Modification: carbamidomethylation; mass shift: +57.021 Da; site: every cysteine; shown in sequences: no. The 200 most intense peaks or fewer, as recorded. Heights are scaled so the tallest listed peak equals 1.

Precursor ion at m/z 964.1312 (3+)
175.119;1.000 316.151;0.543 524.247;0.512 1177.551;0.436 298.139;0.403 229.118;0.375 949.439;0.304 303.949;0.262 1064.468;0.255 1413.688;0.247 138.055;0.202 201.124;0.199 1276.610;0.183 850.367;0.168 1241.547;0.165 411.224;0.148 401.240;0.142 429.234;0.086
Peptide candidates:
1) IDSLLENDRQQTHVLDVM(+15.99)QDSFDR (highly likely, 90%)
PTMs: oxidation on M18
Chemical formula: C120H192N36O45S
Error: +5.3 ppm
Interpreted peaks: {"175.119": "y1", "201.124": "a2", "229.118": "b2", "298.139": "b3-H2O", "316.151": "b3", "401.240": "a4", "411.224": "b4-H2O", "429.234": "b4", "524.247": "y4", "850.367": "y7-CH4SO", "949.439": "y8-CH4SO", "1064.468": "y9-CH4SO", "1177.551": "y10-CH4SO", "1241.547": "y10", "1276.610": "y11-CH4SO", "1413.688": "b12"}

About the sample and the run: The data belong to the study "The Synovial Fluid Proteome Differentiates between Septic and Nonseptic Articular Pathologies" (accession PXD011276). This one is from Equus caballus. Recorded for this sample: material: synovial fluid; health: osteochondrosis; extract: ProteoMiner low-abundance protein enrichment, on-bead tryptic digest. The digest was prepared with trypsin. The mass spectrometer was Q Exactive.